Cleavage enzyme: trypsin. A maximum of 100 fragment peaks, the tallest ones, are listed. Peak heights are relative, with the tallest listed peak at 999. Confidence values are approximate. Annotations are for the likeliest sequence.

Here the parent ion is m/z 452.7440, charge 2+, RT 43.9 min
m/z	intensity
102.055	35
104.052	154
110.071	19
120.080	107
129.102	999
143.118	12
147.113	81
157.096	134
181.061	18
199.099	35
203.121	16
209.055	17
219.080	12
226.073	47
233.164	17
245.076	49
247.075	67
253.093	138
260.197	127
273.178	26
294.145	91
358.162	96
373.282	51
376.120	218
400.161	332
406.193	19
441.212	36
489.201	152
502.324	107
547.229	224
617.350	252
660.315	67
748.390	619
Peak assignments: 147.113: y1 +K, 260.197: y2 +L, 373.282: y3 +L, 502.324: y4 +E, 617.350: y5 +D, 748.390: y6 +M, 157.096: b2 +GV, 129.102: a2, 219.080: internal MD-CO, 245.076: internal DE, 247.075: internal MD, 358.162: internal DEL, 376.120: internal MDE, 489.201: internal MDEL, 102.055: immonium E, 104.052: immonium M
Rank 1: GVMDELLK [0.99]
Theoretical neutral mass: 903.4736 Da | Mass error: -0.1 ppm | Intensity explained: 72% | Cleavages seen: 6 of 7